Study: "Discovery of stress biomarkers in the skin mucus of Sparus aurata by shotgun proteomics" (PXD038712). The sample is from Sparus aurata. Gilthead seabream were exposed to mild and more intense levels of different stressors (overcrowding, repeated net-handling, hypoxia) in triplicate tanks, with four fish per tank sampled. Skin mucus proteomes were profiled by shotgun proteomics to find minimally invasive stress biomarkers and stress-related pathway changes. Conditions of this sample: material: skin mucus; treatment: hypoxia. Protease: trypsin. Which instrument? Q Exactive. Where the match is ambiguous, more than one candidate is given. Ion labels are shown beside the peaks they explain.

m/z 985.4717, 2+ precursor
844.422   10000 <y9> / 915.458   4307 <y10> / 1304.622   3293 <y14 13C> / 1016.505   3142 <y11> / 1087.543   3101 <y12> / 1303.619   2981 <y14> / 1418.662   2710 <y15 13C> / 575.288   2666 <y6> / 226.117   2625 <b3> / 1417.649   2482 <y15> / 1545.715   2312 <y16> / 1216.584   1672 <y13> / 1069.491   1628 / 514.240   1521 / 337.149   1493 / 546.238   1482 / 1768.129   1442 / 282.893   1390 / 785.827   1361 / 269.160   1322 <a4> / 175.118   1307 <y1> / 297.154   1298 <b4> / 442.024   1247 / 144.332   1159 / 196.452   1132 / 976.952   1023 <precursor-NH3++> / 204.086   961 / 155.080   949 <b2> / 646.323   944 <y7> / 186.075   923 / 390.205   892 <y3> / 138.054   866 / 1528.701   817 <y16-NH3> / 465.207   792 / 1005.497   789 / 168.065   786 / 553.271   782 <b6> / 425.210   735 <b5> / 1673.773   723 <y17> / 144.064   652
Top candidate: GPAAQQNSEATAPTAGGASQR - almost certain, 99%
PTMs: none | Theoretical neutral mass: 1968.9249 Da | Matched intensity: 73% | Backbone bonds with an ion: 15 of 20 | From protein: Proline rich coiled-coil 2C (PRRC2C, A0A671UYW5) | Species: Sparus aurata | Observed mass: 1968.929 Da | Order not fixed by the main ion series: G1-P2, P13-T14, G16-A18, S19-Q20